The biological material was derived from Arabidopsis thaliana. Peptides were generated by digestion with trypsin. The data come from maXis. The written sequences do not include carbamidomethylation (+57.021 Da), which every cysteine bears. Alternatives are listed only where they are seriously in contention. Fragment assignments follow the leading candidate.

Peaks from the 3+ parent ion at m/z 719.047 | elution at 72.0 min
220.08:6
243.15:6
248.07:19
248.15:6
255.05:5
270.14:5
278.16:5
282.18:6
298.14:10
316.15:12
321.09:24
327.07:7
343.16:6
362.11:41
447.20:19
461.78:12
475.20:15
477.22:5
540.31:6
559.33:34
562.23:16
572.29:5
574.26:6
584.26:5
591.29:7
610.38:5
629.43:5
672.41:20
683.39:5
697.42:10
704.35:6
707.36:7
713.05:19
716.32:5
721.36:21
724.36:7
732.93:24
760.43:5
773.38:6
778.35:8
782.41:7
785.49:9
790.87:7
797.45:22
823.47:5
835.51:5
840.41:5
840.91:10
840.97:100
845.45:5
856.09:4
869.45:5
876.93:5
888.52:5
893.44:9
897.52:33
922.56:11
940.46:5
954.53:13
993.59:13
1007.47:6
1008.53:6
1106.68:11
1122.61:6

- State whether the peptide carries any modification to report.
  No, there is none to report.

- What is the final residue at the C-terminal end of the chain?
  That is lysine (K).

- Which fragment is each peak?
  y2 +MK 278.16
y5 +PAI 559.33
y6 +L 672.41
y7 +L 785.49
y8 +H 922.56
y8(2+) 461.78
y9 +A 993.59
y10 +I 1106.68
y11(2+) +I 610.38
y13(2+) +SS 697.42
y14(2+) +A 732.93
y15(2+) +E 797.45
y16(2+) +S 840.97
y17(2+) +L 897.52
y18(2+) +N 954.53
b2 +CS 248.07
b3 +N 362.11
b4 +L 475.20
b5 +S 562.23
y17-H2O(2+) 888.52
a2 220.08
a4 447.20
precursor-H2O(3+) 713.05
internal LPA 282.18

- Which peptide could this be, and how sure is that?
  CSNLSEASSIIAHLLPAIMK
Match confidence: very strong, 99%
Competing matches: -

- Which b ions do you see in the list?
  b2, b3, b4 and b5.

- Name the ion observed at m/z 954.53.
  The signal at m/z 954.53 corresponds to y18(2+), namely the last 18 residues (NLSEASSIIAHLLPAIMK), charge 2+.

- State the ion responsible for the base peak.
  Ion: y16(2+). m/z: 840.97. Corresponds to the last 16 residues (SEASSIIAHLLPAIMK), charge 2+.

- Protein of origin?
  Importin N-terminal domain-containing protein (AXX17_At3g08530, A0A178VBV4), residues 537 to 556 (not unique: other genes encoding it, 8).